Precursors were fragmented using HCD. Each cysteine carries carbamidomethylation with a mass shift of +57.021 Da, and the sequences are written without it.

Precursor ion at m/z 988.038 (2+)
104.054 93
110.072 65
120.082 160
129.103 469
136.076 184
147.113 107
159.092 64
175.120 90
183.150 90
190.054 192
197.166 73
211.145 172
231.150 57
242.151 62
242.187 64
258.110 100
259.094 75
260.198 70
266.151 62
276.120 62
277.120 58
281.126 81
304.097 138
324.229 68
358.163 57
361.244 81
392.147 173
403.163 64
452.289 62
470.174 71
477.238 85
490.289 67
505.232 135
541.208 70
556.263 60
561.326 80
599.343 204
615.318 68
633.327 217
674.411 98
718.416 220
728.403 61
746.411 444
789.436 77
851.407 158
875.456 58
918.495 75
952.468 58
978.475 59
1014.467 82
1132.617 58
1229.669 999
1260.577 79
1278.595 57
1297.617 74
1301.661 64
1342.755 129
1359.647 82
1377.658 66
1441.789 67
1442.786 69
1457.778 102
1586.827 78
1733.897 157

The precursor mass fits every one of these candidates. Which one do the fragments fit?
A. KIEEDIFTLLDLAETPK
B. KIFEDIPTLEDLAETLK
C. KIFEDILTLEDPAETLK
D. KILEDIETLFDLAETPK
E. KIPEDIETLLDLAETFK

(B)
Matched ions (b and y): 4 for A, 17 for B, 13 for C, 4 for D and 3 for E.

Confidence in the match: firm
Annotation: imm. F (120.082), y1-H2O (129.103), y1 (147.113), IP-CO internal (183.150), IP internal (211.145), b2 (242.187), y2 (260.198), FE internal (277.120), EDI internal (358.163), y3 (361.244), FED internal (392.147), y4 (490.289), IFED internal (505.232), PTLED internal (556.263), y5 (561.326), b5-H2O (615.318), b5 (633.327), y6 (674.411), a6 (718.416), b6-H2O (728.403), b6 (746.411), y7 (789.436), y10 (1132.617), y11 (1229.669), b11 (1301.661), y12 (1342.755), y13 (1457.778), y14 (1586.827), y15 (1733.897)